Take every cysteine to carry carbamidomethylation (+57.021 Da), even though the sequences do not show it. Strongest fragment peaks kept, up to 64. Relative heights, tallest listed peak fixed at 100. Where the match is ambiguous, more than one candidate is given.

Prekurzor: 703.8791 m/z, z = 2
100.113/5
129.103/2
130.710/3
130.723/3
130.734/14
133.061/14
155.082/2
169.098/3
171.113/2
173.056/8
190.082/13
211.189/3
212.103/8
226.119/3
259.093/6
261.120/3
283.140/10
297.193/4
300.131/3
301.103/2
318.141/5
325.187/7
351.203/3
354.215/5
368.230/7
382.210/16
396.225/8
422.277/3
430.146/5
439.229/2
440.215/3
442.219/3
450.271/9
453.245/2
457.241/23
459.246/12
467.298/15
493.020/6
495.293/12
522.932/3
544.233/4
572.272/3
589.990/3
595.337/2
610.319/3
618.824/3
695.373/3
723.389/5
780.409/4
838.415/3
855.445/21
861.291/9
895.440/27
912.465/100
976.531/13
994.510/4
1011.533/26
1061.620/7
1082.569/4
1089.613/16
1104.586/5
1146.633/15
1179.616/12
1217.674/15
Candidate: LGGPAVGPRGNLGAGN, near certain, 99%
Theoretical neutral mass: 1405.7426 Da | Error: +0.7 ppm | Intensity explained: 70% | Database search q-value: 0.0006 | From protein: Matrin-3 (MATR3, P43243) | Location: 365-380 | Taxon: Homo sapiens | Order taken from the database: L1-G2, P8-N11
Marked peaks: 133.061 [y1+]; 155.082 [int. GP]; 169.098 [int. PA]; 171.113 [b2+]; 173.056 [y2-NH3+]; 190.082 [y2+]; 212.103 [int. GGP]; 226.119 [int. GPA]; 261.120 [y3+]; 283.140 [int. GGPA]; 297.193 [a4+]; 300.131 [y4-H2O+]; 318.141 [y4+]; 325.187 [b4+]; 368.230 [a5+]; 396.225 [b5+]; 467.298 [a6+]; 495.293 [b6+]; 610.319 [y14-NH3++]; 618.824 [y14++]; 838.415 [y9-NH3+]; 855.445 [y9+]; 895.440 [y10-NH3+]; 912.465 [y10+]; 976.531 [b11+]; 994.510 [y11-NH3+]; 1011.533 [y11+]; 1061.620 [a12+]; 1082.569 [y12+]; 1089.613 [b12+]; 1146.633 [b13+]; 1179.616 [y13+]; 1217.674 [b14+]

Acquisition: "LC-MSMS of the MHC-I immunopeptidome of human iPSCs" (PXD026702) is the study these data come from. Species: Homo sapiens. The sample: strain: Fibro-iPSC; material: cells; treatment: untreated; extract: MHC class I immunoprecipitation (W6/32). The samples were not digested with a protease. Recorded on Q Exactive HF.